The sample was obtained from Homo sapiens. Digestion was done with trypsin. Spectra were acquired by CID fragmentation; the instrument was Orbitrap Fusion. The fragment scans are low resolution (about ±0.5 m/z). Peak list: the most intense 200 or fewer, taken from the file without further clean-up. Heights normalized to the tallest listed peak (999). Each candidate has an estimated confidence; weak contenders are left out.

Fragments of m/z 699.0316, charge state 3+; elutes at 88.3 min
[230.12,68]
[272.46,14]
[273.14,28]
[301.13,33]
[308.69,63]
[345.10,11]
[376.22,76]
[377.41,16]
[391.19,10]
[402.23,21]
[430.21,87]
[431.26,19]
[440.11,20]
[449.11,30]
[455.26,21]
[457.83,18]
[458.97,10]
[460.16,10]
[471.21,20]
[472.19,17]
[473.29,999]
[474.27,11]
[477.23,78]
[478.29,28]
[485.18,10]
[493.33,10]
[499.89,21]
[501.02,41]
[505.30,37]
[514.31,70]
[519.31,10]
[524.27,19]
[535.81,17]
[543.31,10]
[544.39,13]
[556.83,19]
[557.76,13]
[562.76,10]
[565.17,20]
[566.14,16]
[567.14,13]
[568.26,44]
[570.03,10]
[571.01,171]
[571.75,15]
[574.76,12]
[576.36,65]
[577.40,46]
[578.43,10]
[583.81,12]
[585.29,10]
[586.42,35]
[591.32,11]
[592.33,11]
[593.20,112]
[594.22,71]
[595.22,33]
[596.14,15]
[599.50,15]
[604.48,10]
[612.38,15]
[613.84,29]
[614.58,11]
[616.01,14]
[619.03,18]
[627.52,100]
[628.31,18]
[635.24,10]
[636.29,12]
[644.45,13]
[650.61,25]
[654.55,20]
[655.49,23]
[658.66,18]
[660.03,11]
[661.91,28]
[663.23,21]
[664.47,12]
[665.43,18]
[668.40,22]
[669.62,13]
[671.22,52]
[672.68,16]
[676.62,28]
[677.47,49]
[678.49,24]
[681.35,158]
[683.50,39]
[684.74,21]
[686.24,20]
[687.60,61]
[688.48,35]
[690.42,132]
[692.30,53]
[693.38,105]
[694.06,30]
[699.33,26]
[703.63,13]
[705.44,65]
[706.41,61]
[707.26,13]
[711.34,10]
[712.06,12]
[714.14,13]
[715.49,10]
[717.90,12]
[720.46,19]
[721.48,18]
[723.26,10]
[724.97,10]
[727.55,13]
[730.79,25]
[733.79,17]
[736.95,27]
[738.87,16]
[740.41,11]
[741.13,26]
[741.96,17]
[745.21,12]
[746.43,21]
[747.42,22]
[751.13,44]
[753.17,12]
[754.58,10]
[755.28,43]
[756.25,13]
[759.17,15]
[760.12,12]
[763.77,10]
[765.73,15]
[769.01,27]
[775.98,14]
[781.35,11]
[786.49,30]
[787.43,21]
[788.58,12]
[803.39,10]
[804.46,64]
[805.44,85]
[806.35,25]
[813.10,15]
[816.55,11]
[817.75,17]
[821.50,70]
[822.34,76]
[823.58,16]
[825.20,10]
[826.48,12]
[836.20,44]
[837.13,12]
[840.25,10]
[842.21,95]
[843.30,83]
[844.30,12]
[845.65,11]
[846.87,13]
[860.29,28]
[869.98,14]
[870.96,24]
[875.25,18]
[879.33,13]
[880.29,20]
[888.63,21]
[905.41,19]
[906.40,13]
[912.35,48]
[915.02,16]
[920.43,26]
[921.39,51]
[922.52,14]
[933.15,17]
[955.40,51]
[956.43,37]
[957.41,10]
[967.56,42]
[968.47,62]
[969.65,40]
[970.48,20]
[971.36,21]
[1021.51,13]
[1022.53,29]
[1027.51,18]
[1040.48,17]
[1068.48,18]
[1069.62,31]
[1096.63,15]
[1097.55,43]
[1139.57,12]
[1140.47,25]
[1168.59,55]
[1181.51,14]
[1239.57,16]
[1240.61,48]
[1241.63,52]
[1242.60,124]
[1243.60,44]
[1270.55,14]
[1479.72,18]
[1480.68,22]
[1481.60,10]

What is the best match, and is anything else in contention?
(+229.16)-DRDPNSLLISC(+57.02)AVSYR
Confidence: 0.99
Other candidates: none

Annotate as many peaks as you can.
755.28 y6
842.21 y7 +S
955.40 y8 +I
571.01 b8^2
627.52 b9^2 +I
786.49 b12^2 +SC(+57.02)A
473.29 a2
693.38 precursor-18^3
756.25 y6 isotope
956.43 y8 isotope

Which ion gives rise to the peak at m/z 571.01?
At m/z 571.01 the ion is b8^2, which denotes the first 8 residues (DRDPNSLL), charge 2+.

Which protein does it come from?
Tenascin-X (TNXB, P22105), residues 4172 to 4187.

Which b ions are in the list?
b8, b9 and b12.